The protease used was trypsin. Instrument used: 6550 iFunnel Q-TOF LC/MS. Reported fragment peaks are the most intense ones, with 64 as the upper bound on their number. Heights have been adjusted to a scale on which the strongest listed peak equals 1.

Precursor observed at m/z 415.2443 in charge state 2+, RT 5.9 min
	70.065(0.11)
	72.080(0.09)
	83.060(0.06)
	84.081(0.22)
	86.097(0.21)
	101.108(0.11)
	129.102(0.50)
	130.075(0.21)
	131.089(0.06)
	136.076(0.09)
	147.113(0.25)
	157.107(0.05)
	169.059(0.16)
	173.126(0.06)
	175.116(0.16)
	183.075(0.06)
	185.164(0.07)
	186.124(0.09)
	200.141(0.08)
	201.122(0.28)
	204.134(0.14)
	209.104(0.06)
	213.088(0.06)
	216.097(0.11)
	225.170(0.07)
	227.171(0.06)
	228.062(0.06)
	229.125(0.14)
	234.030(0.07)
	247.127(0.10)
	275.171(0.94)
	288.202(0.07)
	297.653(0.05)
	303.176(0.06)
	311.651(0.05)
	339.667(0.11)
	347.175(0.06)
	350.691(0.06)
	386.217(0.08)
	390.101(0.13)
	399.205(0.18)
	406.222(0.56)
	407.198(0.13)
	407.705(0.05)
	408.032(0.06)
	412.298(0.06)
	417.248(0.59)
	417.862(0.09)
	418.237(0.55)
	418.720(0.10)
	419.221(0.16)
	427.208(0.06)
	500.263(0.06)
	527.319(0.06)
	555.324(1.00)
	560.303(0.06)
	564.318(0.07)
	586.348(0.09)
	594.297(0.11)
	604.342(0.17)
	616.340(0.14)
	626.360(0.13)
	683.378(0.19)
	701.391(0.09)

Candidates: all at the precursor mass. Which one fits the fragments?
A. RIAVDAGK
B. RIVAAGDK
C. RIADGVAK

A

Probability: 98%
Peak assignments:
| m/z | ion |
|---|---|
| 72.080 | imm(V) |
| 84.081 | imm(K-NH3) |
| 86.097 | imm(L/I) |
| 101.108 | imm(K) |
| 129.102 | y1-H2O |
| 147.113 | y1 |
| 186.124 | y2-H2O |
| 204.134 | y2 |
| 275.171 | y3 |
| 555.324 | b5 |
| 560.303 | y6 |
| 626.360 | b6 |
| 683.378 | b7 |